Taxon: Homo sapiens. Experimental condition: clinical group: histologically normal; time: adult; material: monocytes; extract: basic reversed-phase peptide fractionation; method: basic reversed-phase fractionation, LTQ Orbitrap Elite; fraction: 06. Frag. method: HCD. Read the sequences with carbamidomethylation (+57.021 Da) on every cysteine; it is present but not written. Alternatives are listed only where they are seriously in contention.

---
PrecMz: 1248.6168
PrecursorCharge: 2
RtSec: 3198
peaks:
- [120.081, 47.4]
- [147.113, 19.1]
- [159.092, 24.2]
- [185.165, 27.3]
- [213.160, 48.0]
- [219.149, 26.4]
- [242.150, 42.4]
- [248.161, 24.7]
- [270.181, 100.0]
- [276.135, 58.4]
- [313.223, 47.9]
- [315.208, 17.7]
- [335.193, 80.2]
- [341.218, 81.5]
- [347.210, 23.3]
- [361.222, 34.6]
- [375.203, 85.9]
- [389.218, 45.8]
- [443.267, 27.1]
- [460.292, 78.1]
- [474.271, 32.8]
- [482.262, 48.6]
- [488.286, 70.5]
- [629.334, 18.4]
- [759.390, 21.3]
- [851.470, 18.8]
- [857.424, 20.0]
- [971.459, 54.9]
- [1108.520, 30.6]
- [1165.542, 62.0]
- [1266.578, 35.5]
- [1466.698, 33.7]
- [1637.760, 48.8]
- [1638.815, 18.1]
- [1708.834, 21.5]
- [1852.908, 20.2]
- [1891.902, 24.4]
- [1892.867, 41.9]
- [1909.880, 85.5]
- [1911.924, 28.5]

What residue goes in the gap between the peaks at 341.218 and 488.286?
The distance between the peaks is 147.068, which fits the residue mass of phenylalanine (F), 147.068.

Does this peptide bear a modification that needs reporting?
None.

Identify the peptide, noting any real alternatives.
1. VLGAFVGGSAGNSLTGHNNNFFSTK - 0.99

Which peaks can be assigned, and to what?
270.181 (b3), 375.203 (GAFV internal), 1909.880 (y19), 341.218 (b4), 335.193 (y3), 460.292 (a5), 488.286 (b5), 1165.542 (y10), 276.135 (GAF internal), 971.459 (y8), 1637.760 (y15), 482.262 (y4), 213.160 (b2), 313.223 (a4), 120.081 (imm F), 389.218 (LGAF internal), 242.150 (LGA internal), 1892.867 (y19-NH3), 1266.578 (y11), 1466.698 (y13), 1108.520 (y9), 185.165 (a2), 248.161 (y2), 857.424 (y7), 147.113 (y1), 629.334 (y5)

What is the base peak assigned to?
m/z 270.181 is identified as b3, representing the first 3 residues (VLG), charge 1+.

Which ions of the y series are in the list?
y1, y2, y3, y4, y5, y7, y8, y9, y10, y11, y13, y15 and y19.